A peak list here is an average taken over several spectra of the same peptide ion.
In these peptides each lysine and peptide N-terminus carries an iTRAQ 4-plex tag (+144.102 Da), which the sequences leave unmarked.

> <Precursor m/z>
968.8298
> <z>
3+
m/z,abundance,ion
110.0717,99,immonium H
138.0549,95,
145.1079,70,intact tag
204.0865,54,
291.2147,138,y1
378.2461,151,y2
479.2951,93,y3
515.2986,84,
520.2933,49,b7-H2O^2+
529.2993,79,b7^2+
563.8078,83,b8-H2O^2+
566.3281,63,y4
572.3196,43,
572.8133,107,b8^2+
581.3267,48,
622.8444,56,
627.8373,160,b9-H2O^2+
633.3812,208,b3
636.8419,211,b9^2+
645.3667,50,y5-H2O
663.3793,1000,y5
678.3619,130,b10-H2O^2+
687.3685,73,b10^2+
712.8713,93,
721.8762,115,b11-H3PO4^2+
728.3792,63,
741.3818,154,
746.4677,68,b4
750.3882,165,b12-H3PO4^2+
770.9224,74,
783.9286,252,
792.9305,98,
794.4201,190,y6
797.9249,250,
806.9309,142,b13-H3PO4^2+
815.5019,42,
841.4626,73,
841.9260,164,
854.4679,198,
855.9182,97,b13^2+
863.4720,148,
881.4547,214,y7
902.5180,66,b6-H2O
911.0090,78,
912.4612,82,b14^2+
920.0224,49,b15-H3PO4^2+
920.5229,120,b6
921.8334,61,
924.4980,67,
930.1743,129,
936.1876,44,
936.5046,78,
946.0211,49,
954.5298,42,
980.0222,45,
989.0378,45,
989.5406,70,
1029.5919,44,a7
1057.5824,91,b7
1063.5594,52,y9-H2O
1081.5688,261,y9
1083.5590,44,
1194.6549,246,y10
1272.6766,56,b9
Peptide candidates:
1) KTDLSSHSQTS(+79.97)GILLSSMPSTSK, probability 60%
2) KTDLSSHSQT(+79.97)SGILLSSMPSTSK, probability 25%
3) KTDLSSHS(+79.97)QTSGILLSSMPSTSK, probability 10%
The peaks do not settle the modification site.
Source protein: Adhesion G protein-coupled receptor E1 (Adgre1, Q61549) | Location: 907-929 | Organism: Mus musculus

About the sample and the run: Species sampled: Mus musculus. MS2 fragmentation method: HCD.